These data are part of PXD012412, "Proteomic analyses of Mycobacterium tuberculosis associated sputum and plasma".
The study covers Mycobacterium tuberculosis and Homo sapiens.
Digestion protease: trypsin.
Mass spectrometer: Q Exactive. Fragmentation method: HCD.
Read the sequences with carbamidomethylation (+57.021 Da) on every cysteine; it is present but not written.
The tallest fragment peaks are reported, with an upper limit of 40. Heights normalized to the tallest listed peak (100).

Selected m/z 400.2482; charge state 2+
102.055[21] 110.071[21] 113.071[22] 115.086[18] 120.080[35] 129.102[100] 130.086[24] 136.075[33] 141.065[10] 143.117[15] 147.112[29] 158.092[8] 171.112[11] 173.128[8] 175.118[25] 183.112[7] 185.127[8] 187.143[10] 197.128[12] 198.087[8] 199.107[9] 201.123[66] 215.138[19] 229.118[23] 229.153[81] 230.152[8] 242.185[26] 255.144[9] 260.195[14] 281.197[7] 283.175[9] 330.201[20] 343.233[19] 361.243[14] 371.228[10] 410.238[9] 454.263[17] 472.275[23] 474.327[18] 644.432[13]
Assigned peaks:
229.153  y2 +PL
330.201  y3 +T
229.118  b2 +VE
201.123  a2
343.233  int. LKT
371.228  int. ELK
472.275  int. ELKT
102.055  imm(E)
Candidate: VELKTPL [possible]; else IDPLTLK [unlikely]
Another sequence also explains some of the peaks.
Precursor neutral mass: 798.482 Da